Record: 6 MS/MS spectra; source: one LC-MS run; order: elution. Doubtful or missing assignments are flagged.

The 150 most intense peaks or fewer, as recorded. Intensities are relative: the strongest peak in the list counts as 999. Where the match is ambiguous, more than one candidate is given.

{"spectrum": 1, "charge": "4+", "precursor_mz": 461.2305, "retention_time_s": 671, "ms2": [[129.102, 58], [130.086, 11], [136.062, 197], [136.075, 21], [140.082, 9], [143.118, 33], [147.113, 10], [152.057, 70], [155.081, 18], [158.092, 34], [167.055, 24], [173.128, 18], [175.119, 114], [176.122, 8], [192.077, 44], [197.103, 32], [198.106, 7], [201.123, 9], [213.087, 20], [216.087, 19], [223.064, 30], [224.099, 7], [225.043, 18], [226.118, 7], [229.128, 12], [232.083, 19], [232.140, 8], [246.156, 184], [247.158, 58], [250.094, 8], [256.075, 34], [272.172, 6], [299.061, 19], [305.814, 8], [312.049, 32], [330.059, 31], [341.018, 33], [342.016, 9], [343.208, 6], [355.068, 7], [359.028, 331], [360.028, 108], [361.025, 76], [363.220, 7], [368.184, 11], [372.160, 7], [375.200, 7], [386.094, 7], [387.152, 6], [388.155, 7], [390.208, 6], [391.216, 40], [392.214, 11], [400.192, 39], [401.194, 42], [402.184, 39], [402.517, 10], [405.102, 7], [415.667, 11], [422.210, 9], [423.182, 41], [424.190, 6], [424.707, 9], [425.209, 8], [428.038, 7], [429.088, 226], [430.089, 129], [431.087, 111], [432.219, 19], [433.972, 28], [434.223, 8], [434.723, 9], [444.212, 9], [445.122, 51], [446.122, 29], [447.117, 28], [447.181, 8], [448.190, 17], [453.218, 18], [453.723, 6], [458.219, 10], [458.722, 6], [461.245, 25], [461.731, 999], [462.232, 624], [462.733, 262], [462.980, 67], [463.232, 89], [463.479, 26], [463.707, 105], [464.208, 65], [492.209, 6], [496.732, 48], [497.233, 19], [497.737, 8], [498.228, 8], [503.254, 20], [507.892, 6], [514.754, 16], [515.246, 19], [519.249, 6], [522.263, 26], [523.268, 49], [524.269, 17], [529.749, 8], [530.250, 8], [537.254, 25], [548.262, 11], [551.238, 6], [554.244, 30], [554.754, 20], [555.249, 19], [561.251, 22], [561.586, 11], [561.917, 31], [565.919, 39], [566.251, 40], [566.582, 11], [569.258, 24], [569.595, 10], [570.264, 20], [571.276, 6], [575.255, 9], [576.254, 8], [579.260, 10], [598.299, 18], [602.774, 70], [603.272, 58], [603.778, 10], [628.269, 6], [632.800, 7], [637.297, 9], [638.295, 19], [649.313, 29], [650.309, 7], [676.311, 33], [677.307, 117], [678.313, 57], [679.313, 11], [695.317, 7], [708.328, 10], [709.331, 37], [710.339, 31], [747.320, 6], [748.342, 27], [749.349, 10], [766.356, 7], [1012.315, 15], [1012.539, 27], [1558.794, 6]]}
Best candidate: no reliable match
Several fragments fit a peptide of similar m/z: GRADFEAR (2+, m/z 461.23): y1 175.119, y2 246.156, y3 375.200, b4 400.192, y4 522.263, y5 637.297, y6 708.328

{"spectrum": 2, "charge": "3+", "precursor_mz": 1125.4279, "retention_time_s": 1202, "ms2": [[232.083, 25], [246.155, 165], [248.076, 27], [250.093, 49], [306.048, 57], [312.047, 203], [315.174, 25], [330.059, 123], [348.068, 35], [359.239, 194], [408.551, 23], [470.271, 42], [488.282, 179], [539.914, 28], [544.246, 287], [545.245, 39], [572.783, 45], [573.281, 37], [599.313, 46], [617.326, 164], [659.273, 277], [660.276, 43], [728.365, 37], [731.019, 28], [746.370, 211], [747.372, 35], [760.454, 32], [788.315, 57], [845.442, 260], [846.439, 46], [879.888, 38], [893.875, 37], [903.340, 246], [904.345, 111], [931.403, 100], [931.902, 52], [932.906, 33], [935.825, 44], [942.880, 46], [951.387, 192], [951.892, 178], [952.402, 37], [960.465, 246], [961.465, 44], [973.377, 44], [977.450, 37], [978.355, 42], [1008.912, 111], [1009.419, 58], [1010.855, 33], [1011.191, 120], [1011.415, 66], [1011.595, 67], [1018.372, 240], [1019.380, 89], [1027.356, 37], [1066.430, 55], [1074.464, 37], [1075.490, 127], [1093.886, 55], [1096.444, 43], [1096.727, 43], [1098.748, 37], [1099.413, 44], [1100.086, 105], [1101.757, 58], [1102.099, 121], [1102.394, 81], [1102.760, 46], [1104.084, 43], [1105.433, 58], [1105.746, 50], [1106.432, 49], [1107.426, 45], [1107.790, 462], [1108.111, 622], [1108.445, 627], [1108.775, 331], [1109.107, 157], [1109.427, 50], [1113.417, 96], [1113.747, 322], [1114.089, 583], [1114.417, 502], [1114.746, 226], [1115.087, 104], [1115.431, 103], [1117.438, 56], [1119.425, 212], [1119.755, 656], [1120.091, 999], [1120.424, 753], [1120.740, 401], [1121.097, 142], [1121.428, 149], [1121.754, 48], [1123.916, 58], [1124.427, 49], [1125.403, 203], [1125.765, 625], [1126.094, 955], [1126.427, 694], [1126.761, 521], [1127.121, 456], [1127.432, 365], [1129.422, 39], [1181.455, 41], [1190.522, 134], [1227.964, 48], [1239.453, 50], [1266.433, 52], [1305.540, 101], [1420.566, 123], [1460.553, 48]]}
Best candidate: none found

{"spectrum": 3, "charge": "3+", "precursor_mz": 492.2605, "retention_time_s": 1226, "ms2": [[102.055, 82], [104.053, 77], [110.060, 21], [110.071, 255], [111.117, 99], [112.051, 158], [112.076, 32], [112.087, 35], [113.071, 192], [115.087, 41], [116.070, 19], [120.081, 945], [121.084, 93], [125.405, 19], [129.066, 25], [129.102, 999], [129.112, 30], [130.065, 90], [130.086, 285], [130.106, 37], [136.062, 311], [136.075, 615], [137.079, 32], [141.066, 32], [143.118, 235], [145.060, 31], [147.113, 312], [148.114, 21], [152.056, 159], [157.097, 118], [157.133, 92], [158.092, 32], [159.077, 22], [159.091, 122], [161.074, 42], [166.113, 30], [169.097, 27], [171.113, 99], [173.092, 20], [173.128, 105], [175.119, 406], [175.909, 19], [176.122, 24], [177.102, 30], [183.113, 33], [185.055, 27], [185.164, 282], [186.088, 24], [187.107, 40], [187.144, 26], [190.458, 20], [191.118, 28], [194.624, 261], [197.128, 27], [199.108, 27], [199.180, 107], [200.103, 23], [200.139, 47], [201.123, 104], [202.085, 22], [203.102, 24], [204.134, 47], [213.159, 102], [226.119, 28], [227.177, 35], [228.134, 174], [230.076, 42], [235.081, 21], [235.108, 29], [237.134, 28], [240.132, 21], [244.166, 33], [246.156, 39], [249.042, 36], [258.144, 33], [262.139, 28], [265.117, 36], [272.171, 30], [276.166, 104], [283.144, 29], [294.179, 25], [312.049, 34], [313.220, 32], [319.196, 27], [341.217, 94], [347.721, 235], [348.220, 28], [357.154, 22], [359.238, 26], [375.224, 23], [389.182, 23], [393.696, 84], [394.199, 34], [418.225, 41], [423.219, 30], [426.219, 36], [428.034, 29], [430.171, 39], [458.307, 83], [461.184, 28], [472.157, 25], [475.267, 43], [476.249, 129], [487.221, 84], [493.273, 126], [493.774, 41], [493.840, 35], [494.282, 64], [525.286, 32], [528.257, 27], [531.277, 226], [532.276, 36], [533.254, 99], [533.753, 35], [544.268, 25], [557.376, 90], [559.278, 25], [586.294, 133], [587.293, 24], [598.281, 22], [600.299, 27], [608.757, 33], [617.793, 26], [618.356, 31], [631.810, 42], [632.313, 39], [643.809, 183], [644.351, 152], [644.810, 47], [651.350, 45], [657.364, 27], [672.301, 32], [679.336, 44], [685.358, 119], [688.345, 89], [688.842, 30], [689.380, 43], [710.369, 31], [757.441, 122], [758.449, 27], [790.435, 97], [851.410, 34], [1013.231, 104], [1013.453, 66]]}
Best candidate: VLNDGWTAVTRDK
Confidence in the match: moderate, 75%
Lower-ranked matches: n/a
Peaks accounted for:
129.102 → y1-18
147.113 → y1
130.086 → y1-17
185.164 → a2
159.091 → W immonium
213.159 → b2
790.435 → y7
688.345 → y12^2
679.336 → y12-18^2
631.810 → y11^2
632.313 → y11^2 13C
112.087 → R-17 immonium
618.356 → y5
688.842 → y12^2 13C
129.112 → R immonium
262.139 → y2
148.114 → y1 13C

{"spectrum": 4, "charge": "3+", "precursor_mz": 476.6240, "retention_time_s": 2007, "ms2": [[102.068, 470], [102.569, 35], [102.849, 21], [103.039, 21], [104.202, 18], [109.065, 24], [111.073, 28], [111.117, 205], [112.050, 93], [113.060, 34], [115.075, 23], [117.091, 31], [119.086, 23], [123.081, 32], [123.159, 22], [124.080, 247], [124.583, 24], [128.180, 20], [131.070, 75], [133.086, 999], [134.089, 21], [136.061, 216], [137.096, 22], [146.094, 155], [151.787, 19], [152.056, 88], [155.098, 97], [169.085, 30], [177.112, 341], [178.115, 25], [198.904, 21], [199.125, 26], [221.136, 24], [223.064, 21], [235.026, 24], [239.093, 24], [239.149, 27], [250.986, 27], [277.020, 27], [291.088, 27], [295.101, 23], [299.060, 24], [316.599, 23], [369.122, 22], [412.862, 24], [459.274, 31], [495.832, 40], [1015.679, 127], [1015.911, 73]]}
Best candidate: unassigned

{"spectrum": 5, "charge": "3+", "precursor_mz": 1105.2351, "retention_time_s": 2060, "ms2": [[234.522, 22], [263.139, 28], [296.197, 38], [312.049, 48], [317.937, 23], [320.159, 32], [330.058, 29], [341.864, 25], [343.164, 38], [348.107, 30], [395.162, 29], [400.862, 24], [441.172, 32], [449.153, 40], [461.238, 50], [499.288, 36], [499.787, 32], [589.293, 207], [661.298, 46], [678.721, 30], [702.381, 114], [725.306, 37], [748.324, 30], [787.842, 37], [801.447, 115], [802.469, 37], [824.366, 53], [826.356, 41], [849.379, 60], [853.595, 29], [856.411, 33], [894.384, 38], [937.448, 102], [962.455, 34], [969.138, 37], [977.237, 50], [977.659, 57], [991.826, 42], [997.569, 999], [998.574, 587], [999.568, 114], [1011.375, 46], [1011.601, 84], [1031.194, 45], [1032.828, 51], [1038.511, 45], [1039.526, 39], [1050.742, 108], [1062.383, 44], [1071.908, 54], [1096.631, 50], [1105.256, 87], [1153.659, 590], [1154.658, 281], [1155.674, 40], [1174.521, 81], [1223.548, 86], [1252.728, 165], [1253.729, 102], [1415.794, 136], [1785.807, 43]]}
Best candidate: no peptide assigned

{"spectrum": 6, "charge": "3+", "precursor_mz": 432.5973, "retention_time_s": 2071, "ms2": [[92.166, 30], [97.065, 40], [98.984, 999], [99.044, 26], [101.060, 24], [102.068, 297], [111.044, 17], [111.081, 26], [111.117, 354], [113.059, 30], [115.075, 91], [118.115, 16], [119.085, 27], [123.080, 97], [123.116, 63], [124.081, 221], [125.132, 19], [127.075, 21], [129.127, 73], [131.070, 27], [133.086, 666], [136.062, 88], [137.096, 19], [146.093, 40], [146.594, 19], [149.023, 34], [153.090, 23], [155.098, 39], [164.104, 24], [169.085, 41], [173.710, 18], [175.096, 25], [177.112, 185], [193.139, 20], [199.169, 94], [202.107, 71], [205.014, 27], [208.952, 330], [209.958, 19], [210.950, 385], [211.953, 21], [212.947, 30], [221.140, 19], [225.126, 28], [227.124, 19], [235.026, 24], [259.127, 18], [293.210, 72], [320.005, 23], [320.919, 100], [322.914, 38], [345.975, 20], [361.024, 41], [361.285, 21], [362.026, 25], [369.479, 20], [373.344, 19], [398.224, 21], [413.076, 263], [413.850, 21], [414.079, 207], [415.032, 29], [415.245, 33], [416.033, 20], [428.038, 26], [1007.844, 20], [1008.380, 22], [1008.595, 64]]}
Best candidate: unknown

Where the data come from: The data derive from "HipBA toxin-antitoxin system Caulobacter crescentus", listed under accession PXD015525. The sample material stems from Caulobacter vibrioides NA1000. The study examines three hipBA toxin-antitoxin modules in Caulobacter crescentus and their role in antibiotic persistence and phosphorylation of aminoacyl-tRNA synthetases. These runs are an initial phosphoproteome of unstressed wild-type NA1000 in exponential growth, analysed as strong cation exchange fractions enriched for phosphopeptides. Experimental condition: strain: NA1000; material: cells; genotype: wild type; time: exponential phase; medium: PYE; extract: SCX fraction, IMAC phosphopeptide enrichment. The protein sample was treated with trypsin for digestion. MS instrument: Q Exactive | fragmentation: HCD.